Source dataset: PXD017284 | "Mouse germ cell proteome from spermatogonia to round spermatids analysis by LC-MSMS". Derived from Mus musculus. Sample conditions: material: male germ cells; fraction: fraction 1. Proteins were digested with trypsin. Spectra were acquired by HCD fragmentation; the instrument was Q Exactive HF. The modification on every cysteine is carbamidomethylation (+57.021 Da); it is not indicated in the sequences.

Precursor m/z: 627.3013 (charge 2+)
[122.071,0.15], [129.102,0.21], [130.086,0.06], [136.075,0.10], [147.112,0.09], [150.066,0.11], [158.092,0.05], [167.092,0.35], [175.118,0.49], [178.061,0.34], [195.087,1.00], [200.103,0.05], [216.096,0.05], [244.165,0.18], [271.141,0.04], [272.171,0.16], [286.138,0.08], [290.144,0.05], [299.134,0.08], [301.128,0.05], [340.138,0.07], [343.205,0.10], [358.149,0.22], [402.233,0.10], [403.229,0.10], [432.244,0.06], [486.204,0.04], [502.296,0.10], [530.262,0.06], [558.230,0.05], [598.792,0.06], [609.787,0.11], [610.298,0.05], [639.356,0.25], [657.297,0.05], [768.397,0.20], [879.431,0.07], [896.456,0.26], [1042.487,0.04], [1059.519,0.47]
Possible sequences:
1. GHYQEHVIDR - 0.99
PTMs: none | Theoretical neutral mass: 1252.5949 Da | Backbone bonds with an ion: 9 of 9 | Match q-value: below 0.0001 | Organism: Mus musculus | Measured neutral mass: 1252.588 Da | Order not fixed by the main ion series: none
Peak identities:
175.118 y1
290.144 y2
403.229 y3
502.296 y4
639.356 y5
768.397 y6
896.456 y7
1059.519 y8
530.262 y8 2+
598.792 y9 2+
195.087 b2
358.149 b3
486.204 b4
158.092 y1-NH3
879.431 y7-NH3
1042.487 y8-NH3
340.138 b3-H2O
167.092 a2
301.128 int. HY
558.230 int. HYQE
136.075 immonium Y